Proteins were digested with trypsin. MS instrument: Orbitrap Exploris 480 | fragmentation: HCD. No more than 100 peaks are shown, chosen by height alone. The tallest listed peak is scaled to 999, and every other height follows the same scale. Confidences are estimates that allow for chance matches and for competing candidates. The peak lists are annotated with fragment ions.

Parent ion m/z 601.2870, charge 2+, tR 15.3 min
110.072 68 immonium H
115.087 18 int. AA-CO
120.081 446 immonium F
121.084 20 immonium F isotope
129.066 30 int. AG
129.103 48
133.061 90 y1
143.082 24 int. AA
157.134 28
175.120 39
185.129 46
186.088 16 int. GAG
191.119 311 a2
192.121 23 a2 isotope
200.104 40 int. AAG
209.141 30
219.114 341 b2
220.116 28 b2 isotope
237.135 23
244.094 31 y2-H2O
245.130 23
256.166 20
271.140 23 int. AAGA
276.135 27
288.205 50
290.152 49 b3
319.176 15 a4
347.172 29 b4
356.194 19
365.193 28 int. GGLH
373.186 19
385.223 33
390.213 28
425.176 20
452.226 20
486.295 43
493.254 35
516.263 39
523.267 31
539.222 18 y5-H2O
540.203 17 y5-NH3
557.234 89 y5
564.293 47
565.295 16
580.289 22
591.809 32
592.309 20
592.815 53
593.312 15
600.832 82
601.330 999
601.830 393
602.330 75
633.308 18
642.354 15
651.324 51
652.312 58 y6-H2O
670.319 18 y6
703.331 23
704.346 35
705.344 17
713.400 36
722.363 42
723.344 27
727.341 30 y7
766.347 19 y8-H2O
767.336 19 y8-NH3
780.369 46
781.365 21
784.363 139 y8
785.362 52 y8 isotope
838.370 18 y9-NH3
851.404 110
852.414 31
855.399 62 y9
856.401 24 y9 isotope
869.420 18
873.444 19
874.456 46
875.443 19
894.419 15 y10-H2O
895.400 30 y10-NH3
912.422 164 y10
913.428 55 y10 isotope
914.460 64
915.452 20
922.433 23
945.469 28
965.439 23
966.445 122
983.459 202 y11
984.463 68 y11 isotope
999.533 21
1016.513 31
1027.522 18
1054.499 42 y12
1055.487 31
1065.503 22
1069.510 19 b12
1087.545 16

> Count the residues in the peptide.
It has 13 residues.

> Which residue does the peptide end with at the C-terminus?
It is asparagine (N).

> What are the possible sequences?
FAAGAGGLHSAEN (firm, 99%)